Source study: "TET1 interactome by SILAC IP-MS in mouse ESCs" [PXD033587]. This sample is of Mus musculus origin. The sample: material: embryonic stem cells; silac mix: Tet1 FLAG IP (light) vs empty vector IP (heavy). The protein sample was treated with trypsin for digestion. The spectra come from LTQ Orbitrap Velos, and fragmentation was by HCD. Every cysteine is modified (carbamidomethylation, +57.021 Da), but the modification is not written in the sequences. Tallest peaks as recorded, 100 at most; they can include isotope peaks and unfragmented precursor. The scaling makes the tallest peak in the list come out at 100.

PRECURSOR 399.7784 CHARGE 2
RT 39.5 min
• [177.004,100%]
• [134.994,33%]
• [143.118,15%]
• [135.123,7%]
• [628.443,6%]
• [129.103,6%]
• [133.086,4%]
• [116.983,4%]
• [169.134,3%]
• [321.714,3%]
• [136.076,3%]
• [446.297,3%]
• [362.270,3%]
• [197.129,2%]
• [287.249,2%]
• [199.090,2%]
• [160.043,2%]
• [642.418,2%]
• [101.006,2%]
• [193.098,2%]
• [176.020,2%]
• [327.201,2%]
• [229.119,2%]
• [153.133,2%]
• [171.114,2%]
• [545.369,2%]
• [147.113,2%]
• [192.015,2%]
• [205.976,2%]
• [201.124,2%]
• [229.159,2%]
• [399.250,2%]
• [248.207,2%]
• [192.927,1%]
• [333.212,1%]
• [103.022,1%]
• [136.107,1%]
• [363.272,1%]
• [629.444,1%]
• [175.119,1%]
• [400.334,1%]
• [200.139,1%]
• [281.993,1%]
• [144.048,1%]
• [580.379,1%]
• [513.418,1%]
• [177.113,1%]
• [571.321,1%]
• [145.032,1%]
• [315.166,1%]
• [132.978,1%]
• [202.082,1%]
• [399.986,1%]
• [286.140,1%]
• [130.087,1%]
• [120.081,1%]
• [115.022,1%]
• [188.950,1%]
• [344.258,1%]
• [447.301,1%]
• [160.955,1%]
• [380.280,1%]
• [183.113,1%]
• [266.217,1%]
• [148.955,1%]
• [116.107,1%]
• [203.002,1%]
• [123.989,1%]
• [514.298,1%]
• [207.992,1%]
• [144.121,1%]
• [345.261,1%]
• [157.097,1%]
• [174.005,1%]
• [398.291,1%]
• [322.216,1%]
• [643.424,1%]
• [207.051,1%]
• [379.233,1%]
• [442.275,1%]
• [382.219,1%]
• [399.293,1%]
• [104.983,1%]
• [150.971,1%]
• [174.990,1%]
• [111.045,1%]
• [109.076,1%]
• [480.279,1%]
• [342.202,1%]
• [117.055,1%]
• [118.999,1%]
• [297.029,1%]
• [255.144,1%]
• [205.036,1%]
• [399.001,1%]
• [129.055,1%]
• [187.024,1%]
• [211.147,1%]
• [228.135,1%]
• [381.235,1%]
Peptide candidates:
* GIDLLK[Label:13C(6)]K[Label:13C(6)]: 0.65
Observed mass: 797.542 Da
Ion assignments:
135.12 → y1-H2O
136.11 → y1-NH3
143.12 → a2
144.12 → a2 isotope
153.13 → y1
171.11 → b2
286.14 → b3
287.25 → y2
513.42 → y4
628.44 → y5
629.44 → y5 isotope